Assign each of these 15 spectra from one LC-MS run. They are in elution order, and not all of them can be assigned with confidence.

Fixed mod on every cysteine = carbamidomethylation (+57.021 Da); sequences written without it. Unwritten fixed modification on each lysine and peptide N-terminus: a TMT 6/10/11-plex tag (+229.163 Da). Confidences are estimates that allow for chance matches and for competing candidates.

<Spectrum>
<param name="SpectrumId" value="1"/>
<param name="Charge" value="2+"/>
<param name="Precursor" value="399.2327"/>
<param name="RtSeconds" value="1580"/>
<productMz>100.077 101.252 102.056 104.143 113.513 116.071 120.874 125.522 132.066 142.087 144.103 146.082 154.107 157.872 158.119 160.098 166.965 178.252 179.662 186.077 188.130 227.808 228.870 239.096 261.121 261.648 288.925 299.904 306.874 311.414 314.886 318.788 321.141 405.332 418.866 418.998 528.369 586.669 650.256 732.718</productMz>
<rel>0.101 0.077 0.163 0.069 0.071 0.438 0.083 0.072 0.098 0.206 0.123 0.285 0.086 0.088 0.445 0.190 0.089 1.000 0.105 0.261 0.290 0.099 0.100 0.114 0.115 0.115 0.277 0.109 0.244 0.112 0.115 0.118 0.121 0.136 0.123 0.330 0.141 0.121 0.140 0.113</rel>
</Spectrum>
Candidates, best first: not identified
Observed mass: 796.451 Da

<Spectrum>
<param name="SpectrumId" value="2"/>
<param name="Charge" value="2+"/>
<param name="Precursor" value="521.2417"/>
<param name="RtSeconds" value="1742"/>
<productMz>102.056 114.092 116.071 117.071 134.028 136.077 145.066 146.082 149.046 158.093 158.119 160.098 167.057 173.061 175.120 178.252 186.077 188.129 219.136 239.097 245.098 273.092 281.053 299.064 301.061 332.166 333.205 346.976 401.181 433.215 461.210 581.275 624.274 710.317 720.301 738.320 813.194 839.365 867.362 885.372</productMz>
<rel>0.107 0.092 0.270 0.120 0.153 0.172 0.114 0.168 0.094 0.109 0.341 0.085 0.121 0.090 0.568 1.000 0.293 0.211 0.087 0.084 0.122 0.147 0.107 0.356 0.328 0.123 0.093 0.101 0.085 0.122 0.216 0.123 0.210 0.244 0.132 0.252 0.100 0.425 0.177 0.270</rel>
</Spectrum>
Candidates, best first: none found
Observed mass: 1040.469 Da

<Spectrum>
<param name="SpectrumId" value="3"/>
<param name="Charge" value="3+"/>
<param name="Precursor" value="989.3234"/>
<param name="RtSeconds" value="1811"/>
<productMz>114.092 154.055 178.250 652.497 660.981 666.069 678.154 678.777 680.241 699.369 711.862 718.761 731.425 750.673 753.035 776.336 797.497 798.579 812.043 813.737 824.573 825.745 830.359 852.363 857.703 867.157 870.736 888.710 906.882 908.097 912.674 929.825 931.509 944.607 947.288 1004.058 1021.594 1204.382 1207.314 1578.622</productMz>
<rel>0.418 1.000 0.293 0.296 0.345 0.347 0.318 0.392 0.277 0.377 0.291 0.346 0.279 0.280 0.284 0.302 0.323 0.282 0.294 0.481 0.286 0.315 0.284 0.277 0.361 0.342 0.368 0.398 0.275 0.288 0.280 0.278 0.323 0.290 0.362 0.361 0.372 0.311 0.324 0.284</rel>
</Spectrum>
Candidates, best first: unassigned
Observed mass: 2964.948 Da

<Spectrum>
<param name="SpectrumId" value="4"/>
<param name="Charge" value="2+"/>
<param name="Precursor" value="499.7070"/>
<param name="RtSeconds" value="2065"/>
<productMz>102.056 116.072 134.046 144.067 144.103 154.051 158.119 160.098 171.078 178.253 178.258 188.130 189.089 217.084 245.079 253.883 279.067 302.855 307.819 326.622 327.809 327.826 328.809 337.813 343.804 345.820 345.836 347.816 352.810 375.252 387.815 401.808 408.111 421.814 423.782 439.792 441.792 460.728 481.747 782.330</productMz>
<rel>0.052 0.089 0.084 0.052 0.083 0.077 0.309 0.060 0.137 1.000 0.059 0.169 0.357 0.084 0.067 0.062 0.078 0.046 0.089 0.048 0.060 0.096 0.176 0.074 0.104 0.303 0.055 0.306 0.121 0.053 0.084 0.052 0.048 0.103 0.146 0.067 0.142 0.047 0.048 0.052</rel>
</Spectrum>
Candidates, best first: no confident match
Observed mass: 997.399 Da

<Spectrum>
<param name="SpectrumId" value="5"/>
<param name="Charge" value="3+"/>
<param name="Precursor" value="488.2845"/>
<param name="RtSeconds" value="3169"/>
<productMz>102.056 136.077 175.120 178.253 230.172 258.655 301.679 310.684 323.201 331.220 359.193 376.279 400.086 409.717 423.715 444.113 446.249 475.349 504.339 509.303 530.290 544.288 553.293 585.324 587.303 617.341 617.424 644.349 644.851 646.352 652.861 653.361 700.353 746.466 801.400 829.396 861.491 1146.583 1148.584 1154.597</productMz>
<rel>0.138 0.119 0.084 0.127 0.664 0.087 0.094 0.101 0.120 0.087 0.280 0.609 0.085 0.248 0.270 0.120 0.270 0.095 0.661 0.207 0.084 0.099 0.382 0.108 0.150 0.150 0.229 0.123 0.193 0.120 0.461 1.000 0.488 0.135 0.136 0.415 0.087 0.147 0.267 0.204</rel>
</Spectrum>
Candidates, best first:
1) DSVEWLGAK, 0.30
2) anything else, 0.70
Observed mass: 1461.832 Da
Annotation:
| m/z | ion |
|---|---|
| 230.17 | cleaved tag |
| 504.34 | y3 |
| 376.28 | y1 |
| 617.42 | y4 |
| 102.06 | imm E |

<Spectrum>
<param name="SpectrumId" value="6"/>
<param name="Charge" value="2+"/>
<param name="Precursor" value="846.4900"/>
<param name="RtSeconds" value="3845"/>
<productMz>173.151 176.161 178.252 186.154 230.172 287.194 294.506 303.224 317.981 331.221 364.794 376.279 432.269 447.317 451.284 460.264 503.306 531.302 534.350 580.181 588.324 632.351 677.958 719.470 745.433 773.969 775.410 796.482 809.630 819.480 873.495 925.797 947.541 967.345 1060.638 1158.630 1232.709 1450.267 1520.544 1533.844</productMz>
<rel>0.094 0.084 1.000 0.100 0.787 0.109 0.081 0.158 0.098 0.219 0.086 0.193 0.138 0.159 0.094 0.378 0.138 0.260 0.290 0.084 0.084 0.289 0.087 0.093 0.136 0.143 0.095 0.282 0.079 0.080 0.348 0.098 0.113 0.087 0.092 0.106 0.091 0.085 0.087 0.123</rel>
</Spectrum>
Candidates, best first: no peptide assigned
Observed mass: 1690.965 Da

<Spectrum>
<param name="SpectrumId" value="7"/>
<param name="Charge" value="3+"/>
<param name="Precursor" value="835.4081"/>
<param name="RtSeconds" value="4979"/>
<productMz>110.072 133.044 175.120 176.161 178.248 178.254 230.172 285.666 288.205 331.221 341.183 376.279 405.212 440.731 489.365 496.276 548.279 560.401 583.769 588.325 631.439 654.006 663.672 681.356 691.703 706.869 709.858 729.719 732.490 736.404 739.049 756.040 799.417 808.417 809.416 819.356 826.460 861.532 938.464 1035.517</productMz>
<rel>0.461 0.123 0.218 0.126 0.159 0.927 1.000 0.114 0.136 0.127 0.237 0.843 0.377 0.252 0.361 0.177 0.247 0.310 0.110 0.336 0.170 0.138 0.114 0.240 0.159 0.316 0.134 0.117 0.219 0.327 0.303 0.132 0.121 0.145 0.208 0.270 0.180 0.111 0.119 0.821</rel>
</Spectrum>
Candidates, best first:
1) EHGQQACGCVIPSDTFAELR, 0.90
Molecular formula: C102[13C]4H167N30[15N]O35S2
Theoretical neutral mass: 2503.1787 Da
Matched intensity: 44%
Cleavages seen: 9 of 19
Protein: Diguanylate cyclase and metal dependent phosphohydrolase (Dhaf_4565, B8FWR8)
Observed mass: 2503.202 Da
Annotation:
| m/z | ion |
|---|---|
| 230.17 | cleaved tag |
| 1035.52 | y9 |
| 110.07 | imm H |
| 405.21 | b5++ |
| 736.40 | y6 |
| 440.73 | b6++ |
| 681.36 | b4 |
| 341.18 | b4++ |
| 175.12 | y1 |
| 809.42 | b5 |
| 496.28 | b2 |
| 288.21 | y2 |
| 331.22 | a1 |
| 133.04 | imm C(cam) |
| 938.46 | y8 |

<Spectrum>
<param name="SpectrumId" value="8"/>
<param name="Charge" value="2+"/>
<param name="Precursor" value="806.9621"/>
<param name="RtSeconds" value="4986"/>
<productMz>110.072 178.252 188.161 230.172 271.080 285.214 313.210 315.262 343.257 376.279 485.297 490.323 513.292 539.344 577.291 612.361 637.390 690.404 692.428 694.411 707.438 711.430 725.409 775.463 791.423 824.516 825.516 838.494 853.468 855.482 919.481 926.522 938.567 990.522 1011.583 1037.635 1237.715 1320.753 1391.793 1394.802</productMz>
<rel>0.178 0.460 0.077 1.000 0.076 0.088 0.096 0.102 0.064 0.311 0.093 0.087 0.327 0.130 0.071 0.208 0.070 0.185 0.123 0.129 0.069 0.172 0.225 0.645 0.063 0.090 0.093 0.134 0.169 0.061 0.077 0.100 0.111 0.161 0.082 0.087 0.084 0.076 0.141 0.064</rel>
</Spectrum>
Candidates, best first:
1) M(+15.99)AEVVIGEYK, 0.85
2) anything else, 0.15
Molecular formula: C67[13C]8H123N13[15N]2O21S
Theoretical neutral mass: 1611.8948 Da
Matched intensity: 42%
Cleavages seen: 5 of 9
Protein: GCN5-related N-acetyltransferase (Dhaf_1688, B8FPS0)
Observed mass: 1611.910 Da
Annotation:
| m/z | ion |
|---|---|
| 230.17 | cleaved tag |
| 513.29 | b3-CH4SO |
| 376.28 | y1 |
| 725.41 | y4 |
| 612.36 | b4-CH4SO |
| 711.43 | b5-CH4SO |
| 838.49 | y5 |
| 539.34 | y2 |
| 825.52 | b6-CH4SO iso1 |
| 824.52 | b6-CH4SO |
| 577.29 | b3 |

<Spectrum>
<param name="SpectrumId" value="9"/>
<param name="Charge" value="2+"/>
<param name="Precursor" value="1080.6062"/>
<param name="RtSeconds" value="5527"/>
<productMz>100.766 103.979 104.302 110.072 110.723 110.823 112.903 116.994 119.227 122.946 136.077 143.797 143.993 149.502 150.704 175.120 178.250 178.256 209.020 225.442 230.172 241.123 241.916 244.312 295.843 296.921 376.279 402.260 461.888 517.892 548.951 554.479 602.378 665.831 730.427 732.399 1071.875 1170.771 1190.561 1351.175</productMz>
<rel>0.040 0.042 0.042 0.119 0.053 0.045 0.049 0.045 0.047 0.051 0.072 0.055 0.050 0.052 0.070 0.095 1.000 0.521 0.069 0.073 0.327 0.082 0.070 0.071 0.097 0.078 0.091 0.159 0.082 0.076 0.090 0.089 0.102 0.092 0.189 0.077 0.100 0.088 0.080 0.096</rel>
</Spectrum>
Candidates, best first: none found
Observed mass: 2159.198 Da

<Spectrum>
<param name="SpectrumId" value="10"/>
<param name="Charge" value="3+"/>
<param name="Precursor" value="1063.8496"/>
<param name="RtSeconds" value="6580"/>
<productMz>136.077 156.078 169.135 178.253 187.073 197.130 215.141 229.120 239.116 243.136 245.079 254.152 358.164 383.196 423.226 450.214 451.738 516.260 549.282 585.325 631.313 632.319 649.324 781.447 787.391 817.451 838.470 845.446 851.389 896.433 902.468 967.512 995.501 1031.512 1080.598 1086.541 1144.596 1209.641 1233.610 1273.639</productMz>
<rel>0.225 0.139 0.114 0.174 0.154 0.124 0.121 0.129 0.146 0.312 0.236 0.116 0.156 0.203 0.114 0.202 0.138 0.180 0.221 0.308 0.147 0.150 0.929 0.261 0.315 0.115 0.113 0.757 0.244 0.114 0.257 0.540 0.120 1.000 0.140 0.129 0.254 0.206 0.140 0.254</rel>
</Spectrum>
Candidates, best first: not identified
Observed mass: 3188.527 Da

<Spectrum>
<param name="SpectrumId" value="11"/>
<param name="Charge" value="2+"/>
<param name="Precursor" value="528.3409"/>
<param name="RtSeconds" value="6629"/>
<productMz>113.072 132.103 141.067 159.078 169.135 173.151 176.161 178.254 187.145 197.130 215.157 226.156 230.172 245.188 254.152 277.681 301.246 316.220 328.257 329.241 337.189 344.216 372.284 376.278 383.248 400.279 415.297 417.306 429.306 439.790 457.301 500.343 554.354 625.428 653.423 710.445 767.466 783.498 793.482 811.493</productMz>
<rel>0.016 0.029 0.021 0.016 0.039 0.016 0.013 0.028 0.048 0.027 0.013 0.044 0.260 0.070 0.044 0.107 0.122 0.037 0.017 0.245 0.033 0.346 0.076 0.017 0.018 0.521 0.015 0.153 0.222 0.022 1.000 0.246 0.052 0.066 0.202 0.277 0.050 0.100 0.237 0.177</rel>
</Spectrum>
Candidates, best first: no confident match
Observed mass: 1054.667 Da

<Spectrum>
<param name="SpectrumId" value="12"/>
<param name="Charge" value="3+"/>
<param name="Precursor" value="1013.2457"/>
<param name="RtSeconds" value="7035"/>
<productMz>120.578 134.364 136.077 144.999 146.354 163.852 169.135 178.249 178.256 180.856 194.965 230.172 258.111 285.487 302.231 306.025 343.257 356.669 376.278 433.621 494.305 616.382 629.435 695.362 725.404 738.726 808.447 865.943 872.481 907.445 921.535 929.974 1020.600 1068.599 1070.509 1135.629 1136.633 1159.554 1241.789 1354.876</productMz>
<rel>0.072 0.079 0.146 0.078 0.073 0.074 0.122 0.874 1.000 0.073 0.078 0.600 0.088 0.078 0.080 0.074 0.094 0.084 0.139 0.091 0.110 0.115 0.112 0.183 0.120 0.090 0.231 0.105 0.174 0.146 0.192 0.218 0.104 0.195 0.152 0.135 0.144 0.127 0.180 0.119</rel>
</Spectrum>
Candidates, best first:
1) TYSNILVDYQEQIALVTIDRPK, 0.90
Molecular formula: C132[13C]8H227N31[15N]2O41
Theoretical neutral mass: 3036.6901 Da
Matched intensity: 33%
Cleavages seen: 9 of 21
Protein: short-chain-enoyl-CoA hydratase (Dhaf_2856, B8FXG0)
Observed mass: 3036.715 Da
Annotation:
| m/z | ion |
|---|---|
| 230.17 | cleaved tag |
| 808.45 | b5 |
| 921.54 | b6 |
| 695.36 | b4 |
| 1241.79 | y9 |
| 136.08 | imm Y |
| 1136.63 | b8 iso1 |
| 376.28 | y1 |
| 1135.63 | b8 |
| 1354.88 | y10 |
| 629.44 | y3 |
| 1020.60 | b7 |

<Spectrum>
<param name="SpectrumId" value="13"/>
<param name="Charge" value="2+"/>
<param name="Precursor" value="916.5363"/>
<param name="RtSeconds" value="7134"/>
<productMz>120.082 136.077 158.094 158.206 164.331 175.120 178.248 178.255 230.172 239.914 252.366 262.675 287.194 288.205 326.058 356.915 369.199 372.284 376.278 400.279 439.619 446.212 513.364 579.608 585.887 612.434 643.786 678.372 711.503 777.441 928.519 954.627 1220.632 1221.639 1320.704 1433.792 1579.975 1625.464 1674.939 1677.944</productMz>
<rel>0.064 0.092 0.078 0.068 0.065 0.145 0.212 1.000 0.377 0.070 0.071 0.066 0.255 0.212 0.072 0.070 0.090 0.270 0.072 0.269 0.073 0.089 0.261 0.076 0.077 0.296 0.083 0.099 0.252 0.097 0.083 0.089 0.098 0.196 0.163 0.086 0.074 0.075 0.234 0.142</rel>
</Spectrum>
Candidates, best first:
1) GILVVLEQYNGELR, 0.95
Molecular formula: C80[13C]4H139N20[15N]O24
Theoretical neutral mass: 1831.0406 Da
Matched intensity: 42%
Cleavages seen: 7 of 13
Protein: Electron transfer flavoprotein alpha/beta-subunit (Dhaf_4534, B8FWN7)
Observed mass: 1831.058 Da
Annotation:
| m/z | ion |
|---|---|
| 230.17 | cleaved tag |
| 612.43 | b4 |
| 372.28 | a2 |
| 400.28 | b2 |
| 513.36 | b3 |
| 287.19 | b1 |
| 711.50 | b5 |
| 288.21 | y2 |
| 175.12 | y1 |
| 1220.63 | y10 |
| 136.08 | imm Y |
| 158.09 | y1-NH3 |

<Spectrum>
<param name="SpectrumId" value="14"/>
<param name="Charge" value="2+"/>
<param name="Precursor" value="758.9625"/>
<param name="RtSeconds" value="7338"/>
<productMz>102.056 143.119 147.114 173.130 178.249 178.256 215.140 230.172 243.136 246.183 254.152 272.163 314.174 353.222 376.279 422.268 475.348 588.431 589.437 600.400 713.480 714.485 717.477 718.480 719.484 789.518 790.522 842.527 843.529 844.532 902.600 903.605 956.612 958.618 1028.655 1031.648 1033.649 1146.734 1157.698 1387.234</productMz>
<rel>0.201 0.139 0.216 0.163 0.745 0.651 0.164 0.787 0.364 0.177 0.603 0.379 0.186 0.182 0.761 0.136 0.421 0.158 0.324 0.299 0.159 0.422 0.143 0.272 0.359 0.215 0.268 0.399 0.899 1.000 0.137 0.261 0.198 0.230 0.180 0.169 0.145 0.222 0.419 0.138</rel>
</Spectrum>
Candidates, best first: unknown
Observed mass: 1515.910 Da

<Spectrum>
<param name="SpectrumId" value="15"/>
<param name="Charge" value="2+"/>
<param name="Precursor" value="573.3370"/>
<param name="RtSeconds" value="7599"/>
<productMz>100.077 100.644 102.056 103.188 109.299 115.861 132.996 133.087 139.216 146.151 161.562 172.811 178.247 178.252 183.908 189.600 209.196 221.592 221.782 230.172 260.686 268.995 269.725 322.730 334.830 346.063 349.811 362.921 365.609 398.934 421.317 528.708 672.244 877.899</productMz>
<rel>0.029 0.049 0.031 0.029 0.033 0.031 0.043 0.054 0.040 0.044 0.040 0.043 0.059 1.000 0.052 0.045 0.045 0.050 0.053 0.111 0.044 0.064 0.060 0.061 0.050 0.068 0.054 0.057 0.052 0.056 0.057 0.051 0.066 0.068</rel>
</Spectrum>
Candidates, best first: unidentified
Observed mass: 1144.659 Da

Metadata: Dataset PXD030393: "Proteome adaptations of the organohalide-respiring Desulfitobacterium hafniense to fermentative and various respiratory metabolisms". Material from Desulfitobacterium hafniense DCB-2 was analysed. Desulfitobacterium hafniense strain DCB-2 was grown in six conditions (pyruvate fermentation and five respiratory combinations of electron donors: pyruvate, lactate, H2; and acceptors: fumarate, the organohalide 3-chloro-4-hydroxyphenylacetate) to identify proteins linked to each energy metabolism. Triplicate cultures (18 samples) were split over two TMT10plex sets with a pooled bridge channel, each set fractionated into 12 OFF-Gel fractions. Sample conditions: strain: DCB-2; material: cells; extract: OFF-Gel peptide fraction; fraction: 02. The proteins had been digested by trypsin. Acquired on Orbitrap Fusion Lumos with HCD.